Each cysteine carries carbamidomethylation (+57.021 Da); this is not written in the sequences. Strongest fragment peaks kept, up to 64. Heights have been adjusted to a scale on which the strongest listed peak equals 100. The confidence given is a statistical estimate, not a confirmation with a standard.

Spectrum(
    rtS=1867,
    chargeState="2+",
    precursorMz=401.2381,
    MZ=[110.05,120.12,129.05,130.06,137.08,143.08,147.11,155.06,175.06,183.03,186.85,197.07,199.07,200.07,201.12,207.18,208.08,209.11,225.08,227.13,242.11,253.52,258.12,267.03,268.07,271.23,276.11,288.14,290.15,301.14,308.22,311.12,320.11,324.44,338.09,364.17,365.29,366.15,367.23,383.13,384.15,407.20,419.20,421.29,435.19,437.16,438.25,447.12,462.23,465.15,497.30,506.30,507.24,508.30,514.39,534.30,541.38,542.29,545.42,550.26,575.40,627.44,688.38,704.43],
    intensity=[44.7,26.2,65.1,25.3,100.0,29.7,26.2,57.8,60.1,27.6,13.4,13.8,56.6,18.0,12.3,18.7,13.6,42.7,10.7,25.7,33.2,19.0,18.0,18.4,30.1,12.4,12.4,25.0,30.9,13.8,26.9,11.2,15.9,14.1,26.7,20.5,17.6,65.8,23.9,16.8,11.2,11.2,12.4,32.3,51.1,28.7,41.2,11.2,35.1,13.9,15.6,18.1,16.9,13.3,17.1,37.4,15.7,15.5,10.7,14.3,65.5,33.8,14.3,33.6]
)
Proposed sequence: LIHADPK[+8.0142]
Confidence in the match: probable, 90%
Could also be: none
PTMs: a heavy SILAC label on K7 | Formula: C30[13C]6H60N8[15N]2O10 | Precursor mass error: -2.4 ppm | Share of listed intensity explained: 33% | Cleavages seen: 6 of 6 | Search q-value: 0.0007 | Protein: Neurofibromin (NF1, P21359) | Protein positions: 499-505 | Protein's organism: Homo sapiens | Observed mass: 800.462 Da | Residues whose order the peaks leave open: none
Assigned peaks:
y_1 155.06
y_4 438.25
y_5 575.40
y_5(2+) 288.14
y_6 688.38
b_2 227.13
b_3 364.17
b_4 435.19
b_5 550.26
y_1-H2O 137.08
b_2-H2O 209.11
a_2 199.07
immonium H 110.05

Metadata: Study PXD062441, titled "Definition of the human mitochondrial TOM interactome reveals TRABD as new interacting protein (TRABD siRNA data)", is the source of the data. The sample comes from Homo sapiens. Recorded for this sample: strain: HEK293 Flp-In T-REx; material: whole cell lysate; medium: SILAC DMEM high glucose with 10% dialyzed FBS; time: 72 h after siRNA transfection; silac mix: TRABD siRNA versus non-targeting siRNA. Digestion: trypsin. Precursors were fragmented using HCD; instrument: Orbitrap Ascend. The fragment scans are low resolution (about ±0.5 m/z).